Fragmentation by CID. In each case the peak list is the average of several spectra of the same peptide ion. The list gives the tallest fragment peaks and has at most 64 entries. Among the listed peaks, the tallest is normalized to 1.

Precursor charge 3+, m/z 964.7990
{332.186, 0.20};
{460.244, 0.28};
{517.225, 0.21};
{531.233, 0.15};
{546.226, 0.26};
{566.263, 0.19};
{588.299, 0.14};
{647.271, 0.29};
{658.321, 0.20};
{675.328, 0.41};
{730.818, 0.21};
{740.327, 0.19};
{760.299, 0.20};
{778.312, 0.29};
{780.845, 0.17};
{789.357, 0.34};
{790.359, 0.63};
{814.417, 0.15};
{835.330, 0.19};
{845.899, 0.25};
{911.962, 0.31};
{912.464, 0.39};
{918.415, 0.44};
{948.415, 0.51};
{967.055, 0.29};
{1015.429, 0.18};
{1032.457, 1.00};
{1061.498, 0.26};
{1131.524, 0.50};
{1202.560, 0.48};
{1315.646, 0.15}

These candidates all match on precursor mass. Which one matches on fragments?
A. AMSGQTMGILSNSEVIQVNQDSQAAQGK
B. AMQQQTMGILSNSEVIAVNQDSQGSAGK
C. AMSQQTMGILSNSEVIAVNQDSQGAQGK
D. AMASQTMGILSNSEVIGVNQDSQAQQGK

C
Count of matched b and y ions: 1 for A, 0 for B, 18 for C and 4 for D.

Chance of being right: 99%
Assigned peaks: 332.186: y3+ | 460.244: y5+ | 546.226: b5+ | 566.263: y11++ | 588.299: y6+ | 647.271: b6+ | 658.321: y13++ | 675.328: y7+ | 760.299: b7-H2O+ | 778.312: b7+ | 790.359: y8+ | 835.330: b8+ | 918.415: y9+ | 948.415: b9+ | 1015.429: y10-NH3+ | 1032.457: y10+ | 1061.498: b10+ | 1131.524: y11+ | 1202.560: y12+ | 1315.646: y13+